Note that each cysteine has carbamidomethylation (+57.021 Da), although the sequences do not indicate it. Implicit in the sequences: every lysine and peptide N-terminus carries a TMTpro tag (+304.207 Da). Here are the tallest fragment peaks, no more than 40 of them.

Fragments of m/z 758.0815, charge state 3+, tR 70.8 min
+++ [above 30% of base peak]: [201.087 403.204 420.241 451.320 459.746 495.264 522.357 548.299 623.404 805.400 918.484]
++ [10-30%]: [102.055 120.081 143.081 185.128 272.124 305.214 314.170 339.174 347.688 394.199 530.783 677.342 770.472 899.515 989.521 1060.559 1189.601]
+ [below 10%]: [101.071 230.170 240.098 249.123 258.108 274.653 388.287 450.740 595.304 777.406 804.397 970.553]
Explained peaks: imm(Q) at 101.07 | imm(E) at 102.06 | imm(F) at 120.08 | internal-AA at 143.08 | internal-LA at 185.13 | internal-AE at 201.09 | internal-QE-H2O at 240.10 | internal-FT at 249.12 | internal-QE at 258.11 | internal-AAE at 272.12 | cleaved tag at 305.21 | internal-AEL at 314.17 | b1+ at 420.24 | y1+ at 451.32 | y2+ at 522.36 | b2+ at 548.30 | y3+ at 623.40 | b3+ at 677.34 | y4+ at 770.47 | a4+ at 777.41 | b4+ at 805.40 | y5+ at 899.52 | b5+ at 918.48 | y6+ at 970.55 | b6+ at 989.52 | b7+ at 1060.56 | b8+ at 1189.60
Possible peptides:
1) N[+0.9840]QEQLAAELAEFTAK (99%)
Monoisotopic mass: 2271.2244 Da | Mass error: -0.7 ppm | Backbone bonds with an ion: 14 of 14 | Protein match: Radixin (RDX, P35241) | Residues: 413-427 | Precursor neutral mass: 2271.223 Da | Order not fixed by the main ion series: none

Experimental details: The sample was prepared from Homo sapiens. HEK293 cells treated, heat-challenged (IMPRINTS-CETSA), soluble proteins digested, TMT16-labelled, pooled and fractionated offline; fractions analysed by LC-MS/MS on a Q Exactive. Sample details: strain: HEK293; material: cells; fraction: 8. Proteins were proteolysed with trypsin. Peptides were fragmented with HCD and the spectra were recorded on Q Exactive.